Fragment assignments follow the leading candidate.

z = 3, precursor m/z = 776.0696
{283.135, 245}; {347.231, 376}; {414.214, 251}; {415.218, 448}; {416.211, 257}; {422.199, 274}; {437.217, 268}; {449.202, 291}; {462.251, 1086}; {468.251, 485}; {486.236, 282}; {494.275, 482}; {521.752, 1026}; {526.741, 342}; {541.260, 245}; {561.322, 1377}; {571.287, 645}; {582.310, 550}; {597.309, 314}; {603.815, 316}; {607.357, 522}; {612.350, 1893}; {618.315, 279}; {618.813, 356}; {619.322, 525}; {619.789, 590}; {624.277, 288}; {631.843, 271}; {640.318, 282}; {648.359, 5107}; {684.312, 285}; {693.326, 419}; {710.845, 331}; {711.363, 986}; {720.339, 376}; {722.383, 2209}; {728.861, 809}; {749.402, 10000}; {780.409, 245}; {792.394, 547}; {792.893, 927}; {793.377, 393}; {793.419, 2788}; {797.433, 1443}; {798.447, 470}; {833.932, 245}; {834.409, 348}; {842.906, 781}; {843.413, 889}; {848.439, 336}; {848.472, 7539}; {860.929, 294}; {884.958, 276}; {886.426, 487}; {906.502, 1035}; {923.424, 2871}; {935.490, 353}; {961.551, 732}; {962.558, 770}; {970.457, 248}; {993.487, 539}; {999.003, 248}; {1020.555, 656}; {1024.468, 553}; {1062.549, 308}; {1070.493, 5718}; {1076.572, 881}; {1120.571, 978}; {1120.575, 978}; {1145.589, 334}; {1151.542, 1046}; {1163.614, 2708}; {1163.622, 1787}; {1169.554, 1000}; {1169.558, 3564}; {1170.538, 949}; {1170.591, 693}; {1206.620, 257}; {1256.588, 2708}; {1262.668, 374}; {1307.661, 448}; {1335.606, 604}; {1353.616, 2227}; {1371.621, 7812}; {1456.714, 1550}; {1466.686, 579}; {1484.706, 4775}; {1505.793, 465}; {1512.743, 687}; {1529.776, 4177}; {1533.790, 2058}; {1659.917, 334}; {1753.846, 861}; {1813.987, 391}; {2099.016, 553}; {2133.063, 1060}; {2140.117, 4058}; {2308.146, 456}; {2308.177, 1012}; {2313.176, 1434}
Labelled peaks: y4 (494.275) | y5 (607.357) | y6 (722.383) | y7 (793.419) | y8 (906.502) | y9 (1020.555) | y10 (1206.620) | y10^2+ (603.815) | y13 (1529.776) | y16^2+ (884.958) | b3 (283.135) | b8 (797.433) | b11 (1120.575) | b13^2+ (710.845) | b14 (1533.790) | y13-17 (1512.743) | y14-17^2+ (792.394) | y19-17^2+ (1062.549) | b8-17 (780.409) | a14 (1505.793) | y14-17^2+ isotope (792.893)
Assignment: NAPFKPAAPPEWNLADLYVGR - 99%
Formula: C109H160N28O29 | Calculated monoisotopic mass: 2325.1906 Da | Mass error: -1.6 ppm | Matched intensity: 17% | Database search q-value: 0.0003 | Protein: Oligoendopeptidase F (CCNA_03422, A0A0H3CEW3) | Residues: 2-22 | Observed mass: 2325.187 Da | Residues whose order the peaks leave open: N1-P3, F4-K5, P6-A8, P9-E11, Y18-R21

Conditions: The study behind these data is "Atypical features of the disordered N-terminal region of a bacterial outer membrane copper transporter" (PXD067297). Organism(s): Caulobacter vibrioides NA1000. Conditions of this sample: strain: NA1000; medium: PYE. Protease: trypsin. The data come from timsTOF Pro.